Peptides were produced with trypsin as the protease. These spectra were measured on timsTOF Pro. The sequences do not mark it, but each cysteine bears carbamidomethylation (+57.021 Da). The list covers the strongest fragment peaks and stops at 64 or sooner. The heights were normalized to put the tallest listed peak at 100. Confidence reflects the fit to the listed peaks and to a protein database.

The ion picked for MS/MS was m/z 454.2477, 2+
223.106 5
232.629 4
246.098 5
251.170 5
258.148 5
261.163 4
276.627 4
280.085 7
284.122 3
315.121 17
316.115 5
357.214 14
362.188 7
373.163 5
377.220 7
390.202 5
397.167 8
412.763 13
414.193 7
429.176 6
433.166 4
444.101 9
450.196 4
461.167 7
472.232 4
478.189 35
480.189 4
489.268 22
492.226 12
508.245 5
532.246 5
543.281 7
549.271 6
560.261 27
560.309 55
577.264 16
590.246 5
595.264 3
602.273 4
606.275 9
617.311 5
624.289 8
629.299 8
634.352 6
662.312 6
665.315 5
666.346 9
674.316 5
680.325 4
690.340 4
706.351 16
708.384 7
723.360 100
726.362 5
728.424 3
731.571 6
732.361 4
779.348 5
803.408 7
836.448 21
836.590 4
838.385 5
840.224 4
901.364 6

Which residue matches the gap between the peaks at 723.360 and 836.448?
The two peaks differ by 113.088; this matches leucine or isoleucine (L/I), residue mass 113.084.

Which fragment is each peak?
y3-H2O 357.214 | y6^2 362.188 | y4-NH3 472.232 | y4 489.268 | y5-NH3 543.281 | y5 560.309 | b6 662.312 | y6-NH3 706.351 | y6 723.360 | y7 836.448

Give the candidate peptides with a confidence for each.
ALYANEVK [0.99]